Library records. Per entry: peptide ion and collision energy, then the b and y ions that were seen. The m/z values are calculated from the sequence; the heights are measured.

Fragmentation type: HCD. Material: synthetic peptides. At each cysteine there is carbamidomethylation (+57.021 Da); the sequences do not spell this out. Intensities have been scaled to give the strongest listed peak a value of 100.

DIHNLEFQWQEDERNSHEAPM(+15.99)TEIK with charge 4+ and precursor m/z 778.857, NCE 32
147.11 [38] [y1]
229.12 [6] [b2]
260.20 [42] [y2]
366.18 [68] [b3]
367.69 [8] [y6++]
480.22 [33] [b4]
490.29 [8] [y4]
519.92 [6] [y13+++]
593.30 [33] [b5]
643.96 [5] [y16+++]
714.85 [6] [y12++]
722.35 [100] [b6]
734.38 [49] [y6]
770.01 [8] [b18+++]
793.68 [7] [b19+++]
797.69 [6] [y19+++]
805.41 [28] [y7]
836.88 [17] [y14++]
840.71 [8] [y20+++]
869.42 [48] [b7]
878.40 [6] [y21+++]
901.40 [38] [y15++]
908.73 [5] [b22+++]
916.42 [13] [y22+++]
934.46 [31] [y8]
962.10 [7] [y23+++]
965.43 [26] [y16++]
997.47 [50] [b8]
1021.45 [13] [b16++]
1058.47 [35] [y17++]
1089.98 [6] [b17++]
1122.50 [6] [y18++]
1154.50 [8] [b18++]
1183.55 [6] [b9]
1196.04 [6] [y19++]

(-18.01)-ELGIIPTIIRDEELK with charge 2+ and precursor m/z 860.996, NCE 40
147.11 [14] [y1]
225.12 [9] [b2]
260.20 [11] [y2]
282.14 [3] [b3]
389.24 [1] [y3]
395.23 [24] [b4]
508.31 [3] [b5]
518.28 [3] [y4]
558.82 [1] [y9++]
607.34 [16] [y10++]
633.31 [3] [y5]
663.89 [2] [y11++]
789.41 [4] [y6]
902.49 [6] [y7]
1015.58 [6] [y8]
1116.63 [10] [y9]
1203.71 [2] [b11]
1213.68 [100] [y10]
1326.76 [10] [y11]
1332.75 [2] [b12]
1461.79 [5] [b13]

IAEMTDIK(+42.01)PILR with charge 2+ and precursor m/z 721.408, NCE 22
175.12 [9] [y1]
185.13 [20] [b2]
288.20 [6] [y2]
314.17 [36] [b3]
445.21 [19] [b4]
498.34 [100] [y4]
499.31 [4] [y8++]
546.26 [13] [b5]
564.83 [12] [y9++]
629.35 [36] [y10++]
634.35 [6] [b11++]
661.29 [24] [b6]
664.87 [11] [y11++]
668.45 [76] [y5]
774.37 [28] [b7]
781.53 [32] [y6]
896.56 [55] [y7]
944.48 [45] [b8]
997.60 [68] [y8]
1128.64 [33] [y9]
1154.61 [4] [b10]
1257.69 [16] [y10]
1267.70 [4] [b11]
1328.72 [3] [y11]

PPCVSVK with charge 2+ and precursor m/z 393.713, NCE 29
147.11 [57] [y1]
195.11 [7] [b2]
246.18 [8] [y2]
333.21 [12] [y3]
345.19 [51] [y6++]
355.14 [6] [b3]
432.28 [13] [y4]
454.21 [11] [b4]
541.24 [33] [b5]
592.31 [24] [y5]
640.31 [12] [b6]
689.37 [100] [y6]

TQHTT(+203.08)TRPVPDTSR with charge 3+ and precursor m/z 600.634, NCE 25
230.11 [18] [b2]
363.20 [14] [y3]
367.17 [9] [b3]
468.22 [2] [b4]
514.78 [2] [y9++]
515.25 [7] [b7++]
575.28 [1] [y5]
666.84 [8] [y10++]
717.37 [34] [y11++]
719.35 [1] [b11++]
771.40 [2] [y7]
785.89 [100] [y12++]

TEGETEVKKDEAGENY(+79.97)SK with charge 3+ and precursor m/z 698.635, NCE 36
147.11 [10] [y1]
231.10 [100] [b2]
234.14 [14] [y2]
288.12 [31] [b3]
417.16 [22] [b4]
477.17 [21] [y3]
591.22 [32] [y4]
610.75 [10] [y10++]
674.79 [22] [y11++]
724.33 [20] [y12++]
777.28 [44] [y6]
788.85 [5] [y13++]
839.37 [27] [y14++]
848.32 [31] [y7]
903.89 [3] [y15++]
932.40 [60] [y16++]
977.36 [12] [y8]
1092.39 [26] [y9]
1220.48 [22] [y10]
1348.58 [12] [y11]

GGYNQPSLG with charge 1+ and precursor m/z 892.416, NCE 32
115.05 [2] [b2]
189.12 [10] [y2]
276.16 [12] [y3]
278.11 [42] [b3]
373.21 [100] [y4]
392.16 [43] [b4]
501.27 [4] [y5]
520.22 [41] [b5]
617.27 [5] [b6]
704.30 [4] [b7]
817.38 [8] [b8]

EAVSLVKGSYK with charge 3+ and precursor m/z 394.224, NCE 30
147.11 [19] [y1]
199.11 [1] [y3++]
201.09 [4] [b2]
291.67 [7] [y5++]
310.18 [7] [y2]
341.20 [19] [y6++]
397.21 [4] [y3]
397.74 [22] [y7++]
441.26 [100] [y8++]
454.23 [42] [y4]
490.79 [19] [y9++]
526.31 [3] [y10++]
582.32 [53] [y5]
681.39 [63] [y6]
794.48 [11] [y7]
881.51 [18] [y8]

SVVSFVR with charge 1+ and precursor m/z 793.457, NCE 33
175.12 [100] [y1]
187.11 [41] [b2]
274.19 [10] [y2]
286.18 [30] [b3]
373.21 [36] [b4]
508.29 [11] [y4]
520.28 [18] [b5]
619.34 [8] [b6]

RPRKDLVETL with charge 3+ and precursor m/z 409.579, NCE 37
132.10 [33] [y1]
205.63 [1] [b3++]
233.15 [12] [y2]
254.16 [4] [b2]
269.68 [4] [b4++]
327.20 [100] [b5++]
383.74 [19] [b6++]
410.26 [3] [b3]
497.79 [32] [b8++]
548.32 [4] [b9++]
653.38 [3] [b5]
766.47 [2] [b6]

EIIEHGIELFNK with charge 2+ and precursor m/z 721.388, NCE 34
147.11 [40] [y1]
243.13 [100] [b2]
261.16 [77] [y2]
356.22 [18] [b3]
408.22 [35] [y3]
479.26 [58] [y8++]
485.26 [8] [b4]
521.31 [24] [y4]
543.78 [10] [y9++]
600.32 [24] [y10++]
622.32 [17] [b5]
650.35 [20] [y5]
656.87 [7] [y11++]
679.34 [67] [b6]
763.43 [10] [y6]
792.43 [42] [b7]
820.46 [65] [y7]
921.47 [59] [b8]
957.52 [57] [y8]
1034.55 [35] [b9]
1086.56 [30] [y9]
1181.62 [15] [b10]
1199.64 [22] [y10]
1295.66 [3] [b11]

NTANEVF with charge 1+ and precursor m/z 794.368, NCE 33
166.09 [9] [y1]
216.10 [100] [b2]
265.15 [11] [y2]
287.14 [32] [b3]
401.18 [30] [b4]
530.22 [98] [b5]
629.29 [8] [b6]

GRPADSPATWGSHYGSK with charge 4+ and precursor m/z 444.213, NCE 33
147.11 [26] [y1]
214.13 [19] [b2]
234.14 [7] [y2]
249.13 [5] [b5++]
291.17 [14] [y3]
292.64 [14] [b6++]
296.15 [7] [y5++]
311.18 [3] [b3]
341.17 [14] [b7++]
368.17 [14] [y7++]
376.69 [2] [b8++]
382.22 [15] [b4]
397.52 [18] [y11+++]
454.23 [23] [y4]
461.21 [25] [y8++]
495.23 [2] [b14+++]
497.25 [100] [b5]
511.74 [14] [y9++]
547.26 [11] [y10++]
584.28 [74] [b6]
591.29 [12] [y5]
595.78 [7] [y11++]
678.32 [12] [y6]
735.34 [70] [y7]
752.37 [6] [b8]
921.42 [22] [y8]
1022.47 [10] [y9]
1093.51 [3] [y10]